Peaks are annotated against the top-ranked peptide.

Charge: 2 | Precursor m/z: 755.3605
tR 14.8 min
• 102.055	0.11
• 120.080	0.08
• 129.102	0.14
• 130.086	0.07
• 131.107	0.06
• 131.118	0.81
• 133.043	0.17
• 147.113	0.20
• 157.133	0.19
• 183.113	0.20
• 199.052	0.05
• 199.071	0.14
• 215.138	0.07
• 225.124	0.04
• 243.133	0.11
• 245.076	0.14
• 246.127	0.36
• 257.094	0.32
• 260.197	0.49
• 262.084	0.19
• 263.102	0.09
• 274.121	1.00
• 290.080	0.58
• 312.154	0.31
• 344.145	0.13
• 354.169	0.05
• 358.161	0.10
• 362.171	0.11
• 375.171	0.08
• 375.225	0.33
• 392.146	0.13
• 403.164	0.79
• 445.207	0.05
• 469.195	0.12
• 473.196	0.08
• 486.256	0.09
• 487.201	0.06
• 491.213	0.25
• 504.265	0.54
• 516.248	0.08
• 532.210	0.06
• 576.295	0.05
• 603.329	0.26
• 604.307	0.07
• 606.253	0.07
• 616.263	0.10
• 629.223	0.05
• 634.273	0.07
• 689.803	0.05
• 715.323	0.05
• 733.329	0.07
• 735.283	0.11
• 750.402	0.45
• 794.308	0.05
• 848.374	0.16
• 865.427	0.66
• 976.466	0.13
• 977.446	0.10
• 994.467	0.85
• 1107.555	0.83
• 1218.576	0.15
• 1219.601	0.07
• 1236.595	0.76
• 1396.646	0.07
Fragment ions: 147.113 = y1 +K; 260.197 = y2 +L; 375.225 = y3 +D; 504.265 = y4 +E; 603.329 = y5 +V; 750.402 = y6 +F; 865.427 = y7 +D; 994.467 = y8 +E; 1107.555 = y9 +L; 1236.595 = y10 +E; 274.121 = b2 +LC(+57.02); 403.164 = b3 +E; 516.248 = b4 +L; 129.102 = y1-18; 130.086 = y1-17; 486.256 = y4-18; 976.466 = y8-18; 977.446 = y8-17; 1218.576 = y10-18; 246.127 = a2; 375.171 = a3; 215.138 = EL-28 internal; 225.124 = EL-18 internal; 243.133 = EL internal; 245.076 = ED internal; 262.084 = C(+57.02)E-28 internal; 263.102 = DF internal; 290.080 = C(+57.02)E internal; 344.145 = VED internal; 358.161 = LED internal; 362.171 = DFV internal; 392.146 = EDF internal; 487.201 = ELED internal; 491.213 = EDFV internal; 532.210 = C(+57.02)ELE internal; 102.055 = E immonium; 120.080 = F immonium; 133.043 = C(cam) immonium
Potential peptides: {"LC(+57.02)ELEDFVEDLK": "99%"}
PTMs: carbamidomethylation on C2; Precursor mass error: -0.3 ppm; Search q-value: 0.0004; Order taken from the database: L1-C2

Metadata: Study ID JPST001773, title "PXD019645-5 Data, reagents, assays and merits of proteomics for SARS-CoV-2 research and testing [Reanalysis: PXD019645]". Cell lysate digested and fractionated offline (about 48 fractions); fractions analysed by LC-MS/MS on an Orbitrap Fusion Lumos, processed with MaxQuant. Enzyme: trypsin. Recorded on Orbitrap Fusion Lumos.